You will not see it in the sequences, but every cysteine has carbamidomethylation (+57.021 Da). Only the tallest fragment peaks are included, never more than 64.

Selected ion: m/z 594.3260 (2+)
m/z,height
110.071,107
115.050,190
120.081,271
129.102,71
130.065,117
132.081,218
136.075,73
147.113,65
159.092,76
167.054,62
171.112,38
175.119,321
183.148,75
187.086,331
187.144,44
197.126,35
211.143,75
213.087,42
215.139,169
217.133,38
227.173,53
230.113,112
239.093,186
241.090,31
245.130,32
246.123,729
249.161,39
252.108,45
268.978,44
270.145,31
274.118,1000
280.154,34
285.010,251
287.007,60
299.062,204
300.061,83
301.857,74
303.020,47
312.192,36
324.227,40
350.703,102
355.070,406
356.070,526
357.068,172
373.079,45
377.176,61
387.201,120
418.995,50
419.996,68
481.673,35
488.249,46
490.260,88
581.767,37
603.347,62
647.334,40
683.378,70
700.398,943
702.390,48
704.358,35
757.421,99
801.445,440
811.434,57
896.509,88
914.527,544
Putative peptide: SWLTPLLSDR [0.99]
Elemental formula: C54H86N14O16 | Precursor mass error: +2.4 ppm | Matched intensity: 53% | Measured neutral mass: 1186.637 Da
Ions assigned: imm(W) at 159.092, y1+ at 175.119, internal PL-CO at 183.148, internal LT-CO at 187.144, internal LT-H2O at 197.126, internal PL at 211.143, internal LT at 215.139, internal LL at 227.173, a2+ at 246.123, b2+ at 274.118, internal LTP at 312.192, internal PLL at 324.227, y6++ at 350.703, y3+ at 377.176, b3+ at 387.201, b4+ at 488.249, y4+ at 490.260, y5+ at 603.347, y6-NH3+ at 683.378, y6+ at 700.398, y7+ at 801.445, y8+ at 914.527

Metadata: Protein cleavage by trypsin. Instrument: Q Exactive, HCD.